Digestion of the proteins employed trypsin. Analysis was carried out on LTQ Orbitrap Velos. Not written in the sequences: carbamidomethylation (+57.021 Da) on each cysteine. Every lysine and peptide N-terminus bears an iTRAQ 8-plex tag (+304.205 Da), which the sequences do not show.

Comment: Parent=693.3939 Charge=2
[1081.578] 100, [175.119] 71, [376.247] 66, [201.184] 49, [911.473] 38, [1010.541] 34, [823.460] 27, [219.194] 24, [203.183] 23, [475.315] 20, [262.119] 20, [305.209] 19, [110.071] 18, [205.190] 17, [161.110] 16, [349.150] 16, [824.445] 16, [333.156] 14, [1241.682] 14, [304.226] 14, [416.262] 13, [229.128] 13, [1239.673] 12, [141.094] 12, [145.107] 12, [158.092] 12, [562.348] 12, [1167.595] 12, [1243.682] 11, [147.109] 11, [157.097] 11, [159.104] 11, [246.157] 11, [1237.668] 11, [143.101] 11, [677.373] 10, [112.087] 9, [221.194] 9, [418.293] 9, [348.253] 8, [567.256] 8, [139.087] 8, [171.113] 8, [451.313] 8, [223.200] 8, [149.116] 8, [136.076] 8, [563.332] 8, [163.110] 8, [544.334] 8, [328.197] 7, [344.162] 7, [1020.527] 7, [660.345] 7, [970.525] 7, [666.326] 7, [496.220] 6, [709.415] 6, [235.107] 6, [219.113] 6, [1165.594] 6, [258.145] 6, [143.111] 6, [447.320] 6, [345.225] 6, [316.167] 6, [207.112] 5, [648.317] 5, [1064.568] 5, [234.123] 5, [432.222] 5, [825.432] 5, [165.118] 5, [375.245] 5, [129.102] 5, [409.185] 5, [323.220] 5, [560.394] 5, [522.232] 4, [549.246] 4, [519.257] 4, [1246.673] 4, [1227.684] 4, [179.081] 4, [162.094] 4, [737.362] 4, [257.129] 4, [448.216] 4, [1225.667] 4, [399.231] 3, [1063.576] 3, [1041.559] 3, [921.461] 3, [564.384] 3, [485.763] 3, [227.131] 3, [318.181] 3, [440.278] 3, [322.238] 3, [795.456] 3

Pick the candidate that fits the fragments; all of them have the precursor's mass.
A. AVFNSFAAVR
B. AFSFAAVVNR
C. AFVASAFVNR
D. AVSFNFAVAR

D, that is, AVSFNFAVAR. In terms of matched b and y ions, the counts are 11 for A, 3 for B, 3 for C and 16 for D.

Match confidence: confident, 99%
Fragment ions: 175.119 is y1 | 246.157 is y2 | 345.225 is y3 | 416.262 is y4 | 563.332 is y5 | 677.373 is y6 | 824.445 is y7 | 911.473 is y8 | 1010.541 is y9 | 376.247 is b1 | 475.315 is b2 | 562.348 is b3 | 709.415 is b4 | 823.460 is b5 | 970.525 is b6 | 1041.559 is b7 | 158.092 is y1-NH3 | 229.128 is y2-NH3 | 328.197 is y3-NH3 | 399.231 is y4-NH3 | 660.345 is y6-NH3 | 544.334 is b3-H2O | 348.253 is a1 | 447.320 is a2 | 318.181 is internal FAV | 333.156 is internal NFA | 349.150 is internal SFN | 409.185 is internal FNF | 432.222 is internal NFAV | 448.216 is internal VSFN | 496.220 is internal SFNF | 112.087 is imm R-NH3